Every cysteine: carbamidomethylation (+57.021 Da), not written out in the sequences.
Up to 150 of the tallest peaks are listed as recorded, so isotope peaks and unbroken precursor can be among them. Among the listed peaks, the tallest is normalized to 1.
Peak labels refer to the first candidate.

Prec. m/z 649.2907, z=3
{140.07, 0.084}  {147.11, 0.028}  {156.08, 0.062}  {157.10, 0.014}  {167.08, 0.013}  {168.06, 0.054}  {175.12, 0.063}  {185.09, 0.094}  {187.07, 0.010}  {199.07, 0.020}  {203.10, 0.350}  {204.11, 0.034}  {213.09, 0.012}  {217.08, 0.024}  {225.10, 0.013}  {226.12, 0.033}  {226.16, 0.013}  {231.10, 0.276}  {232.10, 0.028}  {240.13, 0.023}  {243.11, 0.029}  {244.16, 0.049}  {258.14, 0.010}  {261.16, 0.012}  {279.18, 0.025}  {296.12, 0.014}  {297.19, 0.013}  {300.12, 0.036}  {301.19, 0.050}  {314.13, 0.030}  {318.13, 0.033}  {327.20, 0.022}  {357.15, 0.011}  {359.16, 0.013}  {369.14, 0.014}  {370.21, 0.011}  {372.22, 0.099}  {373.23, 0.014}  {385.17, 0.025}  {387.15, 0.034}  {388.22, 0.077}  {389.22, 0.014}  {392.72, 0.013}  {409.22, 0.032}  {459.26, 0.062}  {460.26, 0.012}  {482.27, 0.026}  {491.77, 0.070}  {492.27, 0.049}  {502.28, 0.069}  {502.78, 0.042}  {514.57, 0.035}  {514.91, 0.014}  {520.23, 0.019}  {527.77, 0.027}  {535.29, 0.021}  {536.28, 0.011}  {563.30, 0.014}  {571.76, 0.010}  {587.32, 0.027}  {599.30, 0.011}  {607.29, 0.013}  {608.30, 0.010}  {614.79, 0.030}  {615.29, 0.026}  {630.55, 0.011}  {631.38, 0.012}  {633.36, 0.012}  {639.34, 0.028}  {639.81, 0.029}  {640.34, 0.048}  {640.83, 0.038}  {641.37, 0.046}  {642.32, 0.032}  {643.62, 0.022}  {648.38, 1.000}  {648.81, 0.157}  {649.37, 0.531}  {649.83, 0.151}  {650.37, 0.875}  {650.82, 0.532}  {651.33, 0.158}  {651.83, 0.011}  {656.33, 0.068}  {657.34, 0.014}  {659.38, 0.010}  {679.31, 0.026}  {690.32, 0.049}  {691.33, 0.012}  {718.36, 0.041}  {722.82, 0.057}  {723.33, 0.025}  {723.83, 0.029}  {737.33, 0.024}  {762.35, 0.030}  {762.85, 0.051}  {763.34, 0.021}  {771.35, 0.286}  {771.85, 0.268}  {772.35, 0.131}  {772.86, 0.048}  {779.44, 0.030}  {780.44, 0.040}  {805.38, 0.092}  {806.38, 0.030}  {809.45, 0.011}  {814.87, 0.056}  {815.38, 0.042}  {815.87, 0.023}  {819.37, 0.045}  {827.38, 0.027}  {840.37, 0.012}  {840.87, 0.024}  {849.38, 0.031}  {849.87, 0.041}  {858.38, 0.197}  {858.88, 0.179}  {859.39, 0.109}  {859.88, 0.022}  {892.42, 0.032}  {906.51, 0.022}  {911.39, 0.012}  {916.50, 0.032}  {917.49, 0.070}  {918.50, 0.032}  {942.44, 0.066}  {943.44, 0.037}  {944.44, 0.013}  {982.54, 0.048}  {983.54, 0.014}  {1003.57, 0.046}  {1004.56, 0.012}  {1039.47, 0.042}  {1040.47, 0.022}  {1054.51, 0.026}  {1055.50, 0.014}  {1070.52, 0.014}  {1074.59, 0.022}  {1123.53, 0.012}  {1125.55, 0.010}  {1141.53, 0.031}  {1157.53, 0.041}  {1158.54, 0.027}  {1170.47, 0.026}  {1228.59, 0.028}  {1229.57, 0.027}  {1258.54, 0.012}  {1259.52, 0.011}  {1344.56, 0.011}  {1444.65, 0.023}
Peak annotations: 147.11 -> y1+, 372.22 -> y3+, 459.26 -> y4+, 587.32 -> y5+, 718.36 -> y6+, 805.38 -> y7+, 942.44 -> y8+, 1070.52 -> y9+, 1157.53 -> y10+, 1228.59 -> y11+, 614.79 -> y11++, 679.31 -> y12++, 1444.65 -> y13+, 722.82 -> y13++, 771.35 -> y14++, 814.87 -> y15++, 858.38 -> y16++, 231.10 -> b2+, 318.13 -> b3+, 258.14 -> y2-NH3+, 762.35 -> y14-H2O++, 762.85 -> y14-NH3++, 849.38 -> y16-H2O++, 849.87 -> y16-NH3++, 213.09 -> b2-H2O+, 300.12 -> b3-H2O+, 387.15 -> b4-H2O+, 203.10 -> a2+, 157.10 -> internal SP-CO, 167.08 -> internal SP-H2O, 185.09 -> internal SP, 199.07 -> internal ES-H2O, 217.08 -> internal ES, 225.10 -> internal HS, 226.12 -> internal PQ, 296.12 -> internal PSE-H2O, 314.13 -> internal PSE, 359.16 -> internal SSPS, 385.17 -> internal PSEA, 204.11 -> a2+ 13C, 232.10 -> b2+ 13C, 373.23 -> y3+ 13C, 460.26 -> y4+ 13C, 615.29 -> y11++ 13C, 723.33 -> y13++ 13C, 723.83 -> y13++ 13C2, 771.85 -> y14++ 13C, 772.35 -> y14++ 13C2, 772.86 -> y14++ 13C3, 806.38 -> y7+ 13C, 858.88 -> y16++ 13C, 859.39 -> y16++ 13C2, 859.88 -> y16++ 13C3, 943.44 -> y8+ 13C, 944.44 -> y8+ 13C2, 1158.54 -> y10+ 13C
Proposed peptide: TESSPSEASQHSMQSPQK
How sure: probable
Calculated monoisotopic mass: 1944.8483 Da
Precursor error: +1.0 ppm
Bond coverage: 15 of 17
Protein: Sex comb on midleg-like protein 2 (SCML2, Q9UQR0)
Organism: Homo sapiens
Measured neutral mass: 1944.850 Da

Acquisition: Taxonomy: Homo sapiens. Conditions of this sample: strain: K562; treatment: none (nuclear proteome); extract: nuclear extract, FASP digest; method: label-free, SAX fractionation; fraction: SAX pH 11. Proteolysis: trypsin. MS/MS fragmentation: HCD.